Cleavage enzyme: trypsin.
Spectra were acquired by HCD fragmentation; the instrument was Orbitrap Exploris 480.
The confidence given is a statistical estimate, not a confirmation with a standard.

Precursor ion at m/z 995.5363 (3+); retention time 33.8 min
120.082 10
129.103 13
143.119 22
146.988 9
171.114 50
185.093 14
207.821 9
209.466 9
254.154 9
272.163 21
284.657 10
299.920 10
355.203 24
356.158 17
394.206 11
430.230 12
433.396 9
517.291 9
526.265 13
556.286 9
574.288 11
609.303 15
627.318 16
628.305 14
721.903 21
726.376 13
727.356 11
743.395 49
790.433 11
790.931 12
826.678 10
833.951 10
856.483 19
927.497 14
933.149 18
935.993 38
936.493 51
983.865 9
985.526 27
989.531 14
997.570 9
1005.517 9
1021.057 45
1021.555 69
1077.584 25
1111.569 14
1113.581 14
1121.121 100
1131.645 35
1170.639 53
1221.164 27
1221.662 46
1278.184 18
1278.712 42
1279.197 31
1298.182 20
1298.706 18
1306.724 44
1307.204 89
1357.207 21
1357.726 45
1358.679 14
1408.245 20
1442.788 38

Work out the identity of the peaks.
743.40 is y7, 856.48 is y8 +L, 1131.65 is y10 +FK, 1442.79 is y13 +PVD, 721.90 is y13++, 790.43 is y14++ +H, 833.95 is y15++ +S, 935.99 is y17++ +GF, 985.53 is y18++ +V, 1021.06 is y19++ +A, 1077.58 is y20++ +L, 1121.12 is y21++ +S, 1170.64 is y22++ +V, 1221.16 is y23++ +T, 1278.18 is y24++ +N, 1357.21 is y26++ +TG, 171.11 is b2 +VA, 272.16 is b3 +T, 430.23 is b5 +TG, 129.10 is y1-H2O, 1298.18 is y25-NH3++, 254.15 is b3-H2O, 355.20 is b4-H2O, 526.27 is b6-H2O, 627.32 is b7-H2O, 628.31 is b7-NH3, 726.38 is b8-H2O, 727.36 is b8-NH3, 143.12 is a2, 989.53 is precursor-H2O+++, 120.08 is imm. F, 790.93 is y14++ M+1, 936.49 is y17++ M+1, 1021.56 is y19++ M+1, 1221.66 is y23++ M+1

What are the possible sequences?
VATTGNTVSLAVGFSHPVDFKLPEGIEAK
How sure: firm

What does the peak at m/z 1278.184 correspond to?
The ion y24++ gives the peak at m/z 1278.184; it corresponds to the last 24 residues (NTVSLAVGFSHPVDFKLPEGIEAK), charge 2+.

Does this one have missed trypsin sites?
Missed sites: 1, after K21.